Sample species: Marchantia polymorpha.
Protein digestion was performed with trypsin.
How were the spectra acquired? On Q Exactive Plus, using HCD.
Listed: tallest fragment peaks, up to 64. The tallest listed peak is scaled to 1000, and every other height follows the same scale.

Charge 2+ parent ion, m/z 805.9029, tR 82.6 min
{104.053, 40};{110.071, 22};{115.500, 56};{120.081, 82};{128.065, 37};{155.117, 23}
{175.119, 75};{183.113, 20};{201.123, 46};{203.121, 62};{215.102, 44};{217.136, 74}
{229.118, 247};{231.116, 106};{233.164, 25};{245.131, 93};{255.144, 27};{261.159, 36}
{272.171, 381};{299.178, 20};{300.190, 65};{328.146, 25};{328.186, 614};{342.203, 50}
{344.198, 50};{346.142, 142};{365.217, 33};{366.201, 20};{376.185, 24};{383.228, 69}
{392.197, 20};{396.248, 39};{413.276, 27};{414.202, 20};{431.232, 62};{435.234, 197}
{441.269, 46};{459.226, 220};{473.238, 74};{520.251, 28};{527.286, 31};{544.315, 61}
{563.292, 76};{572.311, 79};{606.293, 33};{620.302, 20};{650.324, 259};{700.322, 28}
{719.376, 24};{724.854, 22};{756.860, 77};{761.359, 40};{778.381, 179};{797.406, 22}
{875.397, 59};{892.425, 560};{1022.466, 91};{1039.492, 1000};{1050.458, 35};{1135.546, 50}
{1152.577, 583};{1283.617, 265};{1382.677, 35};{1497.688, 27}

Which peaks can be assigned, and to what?
m/z 175.119: y1
m/z 272.171: y2
m/z 435.234: y3
m/z 563.292: y4
m/z 650.324: y5
m/z 778.381: y6
m/z 892.425: y7
m/z 1039.492: y8
m/z 520.251: y8 2+
m/z 1152.577: y9
m/z 1283.617: y10
m/z 1382.677: y11
m/z 229.118: b2
m/z 328.186: b3
m/z 459.226: b4
m/z 572.311: b5
m/z 719.376: b6
m/z 255.144: y2-NH3
m/z 761.359: y6-NH3
m/z 875.397: y7-NH3
m/z 1022.466: y8-NH3
m/z 1135.546: y9-NH3
m/z 201.123: a2
m/z 300.190: a3
m/z 431.232: a4
m/z 544.315: a5
m/z 203.121: int VM-CO
m/z 215.102: int DV
m/z 217.136: int ML-CO
m/z 231.116: int VM
m/z 233.164: int LF-CO
m/z 245.131: int ML
m/z 261.159: int LF
m/z 344.198: int VML
m/z 346.142: int DVM
m/z 392.197: int MLF
m/z 104.053: imm(M)
m/z 120.081: imm(F)

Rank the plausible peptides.
* LDVMLFNQSQYPR (confidence 0.99)

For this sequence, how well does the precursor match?
m/z (calc) = 805.9034; error = -0.6 ppm.